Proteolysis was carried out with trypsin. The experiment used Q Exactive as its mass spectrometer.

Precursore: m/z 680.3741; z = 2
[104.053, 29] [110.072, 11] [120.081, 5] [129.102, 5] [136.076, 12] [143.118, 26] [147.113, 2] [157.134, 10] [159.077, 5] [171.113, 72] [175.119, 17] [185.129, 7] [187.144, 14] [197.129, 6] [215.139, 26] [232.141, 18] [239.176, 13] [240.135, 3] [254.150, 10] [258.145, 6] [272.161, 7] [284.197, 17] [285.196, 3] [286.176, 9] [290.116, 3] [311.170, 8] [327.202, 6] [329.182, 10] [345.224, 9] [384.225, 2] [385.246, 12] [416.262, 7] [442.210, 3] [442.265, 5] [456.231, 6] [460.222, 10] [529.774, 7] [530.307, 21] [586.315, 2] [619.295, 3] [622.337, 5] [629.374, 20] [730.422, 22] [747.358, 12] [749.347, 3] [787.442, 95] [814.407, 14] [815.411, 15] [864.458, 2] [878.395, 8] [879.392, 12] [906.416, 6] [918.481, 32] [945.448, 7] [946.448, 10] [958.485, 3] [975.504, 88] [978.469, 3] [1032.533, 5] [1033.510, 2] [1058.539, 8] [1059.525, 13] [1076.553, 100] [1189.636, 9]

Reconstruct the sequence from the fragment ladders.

At charge 2+, a precursor m/z of 680.3741 gives a neutral mass of 1358.734 Da.

y-ion series, C-terminus onward, starting at 19.018 (water plus a proton):
y1 175.119: +156.101 = R
y2 232.141: +57.022 = G
y3 345.224: +113.083 = L/I
y4 416.262: +71.038 = A
y5 530.307: +114.045 = N
y6 629.374: +99.067 = V
y7 730.422: +101.048 = T
y8 787.442: +57.020 = G
y9 918.481: +131.039 = M
y10 975.504: +57.023 = G
y11 1076.553: +101.049 = T
y12 1189.636: +113.083 = L/I
Subtract the last y ion from the whole peptide (MH+): 170.10 = a gap that fits A + V, or G + L/I (order open)

Starting from a proton (1.007), the b series reads from the N-terminus:
b2 171.113: +170.106 = a gap that fits A + V, or G + L/I (order open)
b3 284.197: +113.084 = L/I
b4 385.246: +101.049 = T
b5 442.265: +57.019 = G

Reading, N- to C-terminus: (170.106 Da)LTGMGTVNALGR (unresolved stretches are given as masses). L stands for leucine or isoleucine, which have the same mass.

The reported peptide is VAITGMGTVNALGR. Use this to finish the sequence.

- VA: calculated 170.106, observed 170.106
Whole peptide: calculated 1358.734 Da, measured 1358.734.

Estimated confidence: 99%
Labelled peaks:
| m/z | ion |
|---|---|
| 104.053 | imm(M) |
| 143.118 | a2 |
| 157.134 | internal AI-CO |
| 159.077 | internal TG |
| 171.113 | b2 |
| 175.119 | y1 |
| 185.129 | internal AI |
| 187.144 | internal IT-CO |
| 197.129 | internal IT-H2O |
| 215.139 | internal IT |
| 232.141 | y2 |
| 240.135 | internal GTV-H2O |
| 254.150 | internal ITG-H2O |
| 258.145 | internal GTV |
| 272.161 | internal ITG |
| 284.197 | b3 |
| 286.176 | internal AIT |
| 290.116 | internal TGM |
| 345.224 | y3 |
| 385.246 | b4 |
| 416.262 | y4 |
| 442.265 | b5 |
| 529.774 | y11-H2O++ |
| 530.307 | y5 |
| 586.315 | y12-H2O++ |
| 629.374 | y6 |
| 730.422 | y7 |
| 787.442 | y8 |
| 918.481 | y9 |
| 958.485 | y10-NH3 |
| 975.504 | y10 |
| 1058.539 | y11-H2O |
| 1059.525 | y11-NH3 |
| 1076.553 | y11 |
| 1189.636 | y12 |